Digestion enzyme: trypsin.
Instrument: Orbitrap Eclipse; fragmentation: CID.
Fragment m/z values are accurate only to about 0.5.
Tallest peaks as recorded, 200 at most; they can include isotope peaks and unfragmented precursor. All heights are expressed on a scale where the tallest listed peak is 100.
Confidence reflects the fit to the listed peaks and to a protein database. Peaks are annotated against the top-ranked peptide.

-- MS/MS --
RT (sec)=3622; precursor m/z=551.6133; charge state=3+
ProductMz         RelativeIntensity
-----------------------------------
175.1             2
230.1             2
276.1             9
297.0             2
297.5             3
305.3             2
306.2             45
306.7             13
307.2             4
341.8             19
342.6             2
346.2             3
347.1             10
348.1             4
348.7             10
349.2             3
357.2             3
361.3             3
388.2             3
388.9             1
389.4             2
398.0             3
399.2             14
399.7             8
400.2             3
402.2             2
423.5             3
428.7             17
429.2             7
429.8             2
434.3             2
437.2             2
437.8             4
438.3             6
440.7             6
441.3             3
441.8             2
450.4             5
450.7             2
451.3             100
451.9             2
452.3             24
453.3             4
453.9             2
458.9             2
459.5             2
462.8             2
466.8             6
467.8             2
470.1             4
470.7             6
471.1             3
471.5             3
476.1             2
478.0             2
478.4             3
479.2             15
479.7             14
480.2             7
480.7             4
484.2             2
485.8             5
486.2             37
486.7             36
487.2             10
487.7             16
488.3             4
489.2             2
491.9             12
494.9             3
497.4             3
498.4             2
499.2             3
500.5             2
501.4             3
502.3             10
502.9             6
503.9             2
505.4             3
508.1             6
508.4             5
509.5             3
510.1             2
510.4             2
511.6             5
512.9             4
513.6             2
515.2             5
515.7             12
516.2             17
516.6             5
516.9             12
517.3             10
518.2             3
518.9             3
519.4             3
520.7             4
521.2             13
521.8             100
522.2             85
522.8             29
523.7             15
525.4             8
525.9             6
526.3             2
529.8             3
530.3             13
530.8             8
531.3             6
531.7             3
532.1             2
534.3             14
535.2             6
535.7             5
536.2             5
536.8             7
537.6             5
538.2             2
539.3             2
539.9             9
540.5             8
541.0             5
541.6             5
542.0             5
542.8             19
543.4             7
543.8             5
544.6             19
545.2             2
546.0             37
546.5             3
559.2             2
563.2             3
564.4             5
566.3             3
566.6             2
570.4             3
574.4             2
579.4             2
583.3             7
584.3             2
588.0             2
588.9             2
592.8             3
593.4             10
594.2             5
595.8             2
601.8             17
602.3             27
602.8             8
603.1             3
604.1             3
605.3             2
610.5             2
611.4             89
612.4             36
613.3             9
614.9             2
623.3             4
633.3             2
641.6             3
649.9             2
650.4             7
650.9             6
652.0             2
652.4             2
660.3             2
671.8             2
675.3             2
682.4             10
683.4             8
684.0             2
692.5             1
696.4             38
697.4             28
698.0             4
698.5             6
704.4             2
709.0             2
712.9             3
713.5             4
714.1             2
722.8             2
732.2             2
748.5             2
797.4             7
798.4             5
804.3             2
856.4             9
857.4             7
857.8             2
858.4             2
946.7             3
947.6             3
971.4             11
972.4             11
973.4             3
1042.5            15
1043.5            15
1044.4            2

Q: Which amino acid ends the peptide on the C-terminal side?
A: Lysine [K].

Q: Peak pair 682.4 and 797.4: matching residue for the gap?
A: It works out to 115.0, which fits aspartate (D) (residue mass 115.0).

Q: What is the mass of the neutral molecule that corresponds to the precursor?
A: In daltons, 1651.818, from (m/z − 1.00728) × 3.

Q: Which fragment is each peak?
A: y1 (451.3); y2 (611.4); y2^2+ (306.2); y3 (682.4); y3^2+ (341.8); y4 (797.4); y4^2+ (399.2); y5^2+ (479.2); b2 (583.3); b3 (696.4); b4 (856.4); b4^2+ (428.7); b5 (971.4); b5^2+ (486.2); b6 (1042.5); b6^2+ (521.8); b7^2+ (601.8); precursor-H2O^3+ (546.0); b2 M+1 (584.3); y2 M+1 (612.4); y4 M+1 (798.4)

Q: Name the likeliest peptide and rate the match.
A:
1) [TMTpro]-DYLC[Carbamidomethyl]DAC[Carbamidomethyl]K[TMTpro] (prob. 99%)

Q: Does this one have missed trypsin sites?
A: No site was missed.

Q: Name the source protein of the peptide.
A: Histidine--tRNA ligase (hisS, A0A291Q3K6), residues 225 to 232.

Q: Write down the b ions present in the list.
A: b2, b3, b4, b5, b6 and b7.